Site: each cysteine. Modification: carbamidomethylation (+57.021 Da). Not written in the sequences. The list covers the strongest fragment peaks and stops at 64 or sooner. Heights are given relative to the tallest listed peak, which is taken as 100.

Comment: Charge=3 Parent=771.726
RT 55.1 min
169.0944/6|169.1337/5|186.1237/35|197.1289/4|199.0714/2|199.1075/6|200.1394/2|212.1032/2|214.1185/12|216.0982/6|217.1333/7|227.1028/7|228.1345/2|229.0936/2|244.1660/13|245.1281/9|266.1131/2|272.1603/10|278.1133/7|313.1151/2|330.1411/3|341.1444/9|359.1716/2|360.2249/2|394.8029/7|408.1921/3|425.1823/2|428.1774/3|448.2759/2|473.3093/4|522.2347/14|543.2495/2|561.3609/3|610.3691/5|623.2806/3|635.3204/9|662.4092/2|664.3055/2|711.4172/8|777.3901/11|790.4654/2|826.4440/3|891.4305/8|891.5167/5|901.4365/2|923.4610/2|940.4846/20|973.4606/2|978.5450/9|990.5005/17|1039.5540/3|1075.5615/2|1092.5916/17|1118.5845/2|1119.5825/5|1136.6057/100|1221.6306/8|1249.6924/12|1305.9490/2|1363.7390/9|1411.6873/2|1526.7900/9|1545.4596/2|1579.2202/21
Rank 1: NVTNNPFYNLPVNDTHLNVK (secure, 99%)
Formula: C103H157N29O32
Monoisotopic mass: 2312.1549 Da
Matched intensity: 63%
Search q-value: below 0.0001
From protein: PID domain-containing protein (A0A3Q0KLQ8)
Protein positions: 364-383
Organism: Schistosoma mansoni
Precursor neutral mass: 2312.156 Da
Marked peaks:
169.0944/6 = unassigned|169.1337/5 = PV-CO internal|186.1237/35 = a2+|197.1289/4 = PV internal|199.0714/2 = unassigned|199.1075/6 = unassigned|200.1394/2 = NL-CO internal|212.1032/2 = NP internal|214.1185/12 = b2+|216.0982/6 = TN internal|217.1333/7 = PF-CO internal|227.1028/7 = unassigned|228.1345/2 = NL internal|229.0936/2 = NN internal|244.1660/13 = unassigned|245.1281/9 = PF internal|266.1131/2 = unassigned|272.1603/10 = unassigned|278.1133/7 = YN internal|313.1151/2 = unassigned|330.1411/3 = TNN internal|341.1444/9 = unassigned|359.1716/2 = NPF internal|360.2249/2 = y3+|394.8029/7 = unassigned|408.1921/3 = PFY internal|425.1823/2 = FYN internal|428.1774/3 = unassigned|448.2759/2 = unassigned|473.3093/4 = y4+|522.2347/14 = NPFY internal|543.2495/2 = b5+|561.3609/3 = unassigned|610.3691/5 = y5+|623.2806/3 = b6-NH3+|635.3204/9 = PFYNL internal|662.4092/2 = unassigned|664.3055/2 = PVNDTH internal|711.4172/8 = y6+|777.3901/11 = unassigned|790.4654/2 = unassigned|826.4440/3 = y7+|891.4305/8 = unassigned|891.5167/5 = unassigned|901.4365/2 = unassigned|923.4610/2 = y8-NH3+|940.4846/20 = y8+|973.4606/2 = unassigned|978.5450/9 = unassigned|990.5005/17 = unassigned|1039.5540/3 = y9+|1075.5615/2 = unassigned|1092.5916/17 = unassigned|1118.5845/2 = unassigned|1119.5825/5 = y10-NH3+|1136.6057/100 = y10+|1221.6306/8 = unassigned|1249.6924/12 = y11+|1305.9490/2 = unassigned|1363.7390/9 = y12+|1411.6873/2 = unassigned|1526.7900/9 = y13+|1545.4596/2 = unassigned|1579.2202/21 = unassigned

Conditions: Sample origin: Schistosoma mansoni. Conditions of this sample: material: esophageal fragment; time: adult, 45 days after mouse infection. Digest: trypsin.